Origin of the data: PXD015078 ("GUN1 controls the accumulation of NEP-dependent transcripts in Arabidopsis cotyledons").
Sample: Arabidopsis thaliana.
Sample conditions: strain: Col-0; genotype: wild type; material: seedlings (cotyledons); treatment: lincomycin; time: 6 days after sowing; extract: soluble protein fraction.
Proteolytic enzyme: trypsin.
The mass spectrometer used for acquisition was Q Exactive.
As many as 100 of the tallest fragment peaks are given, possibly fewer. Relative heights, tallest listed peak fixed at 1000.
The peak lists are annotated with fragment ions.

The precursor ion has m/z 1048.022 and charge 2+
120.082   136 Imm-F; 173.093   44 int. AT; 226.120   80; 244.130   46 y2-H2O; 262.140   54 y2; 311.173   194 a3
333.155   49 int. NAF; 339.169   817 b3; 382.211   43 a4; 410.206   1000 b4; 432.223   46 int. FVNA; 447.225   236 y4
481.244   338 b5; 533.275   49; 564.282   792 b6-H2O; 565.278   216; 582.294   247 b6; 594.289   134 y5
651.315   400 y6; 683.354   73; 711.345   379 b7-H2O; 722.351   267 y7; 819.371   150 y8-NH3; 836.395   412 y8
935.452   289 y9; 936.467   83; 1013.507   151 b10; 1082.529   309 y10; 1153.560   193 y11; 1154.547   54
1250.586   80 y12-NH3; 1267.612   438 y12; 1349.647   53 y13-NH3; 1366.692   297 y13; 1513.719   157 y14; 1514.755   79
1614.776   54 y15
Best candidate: [Gln->pyro-Glu]-QNLAATFVNAFVNAGFGQDK (0.99)
Elemental formula: C95H139N25O29
Bonds covered: 15 of 19
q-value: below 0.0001
Protein: 26S proteasome non-ATPase regulatory subunit 2 homolog A (RPN1A, Q9SIV2)
Protein positions: 368-387
Protein's organism: Arabidopsis thaliana
Measured neutral mass: 2094.029 Da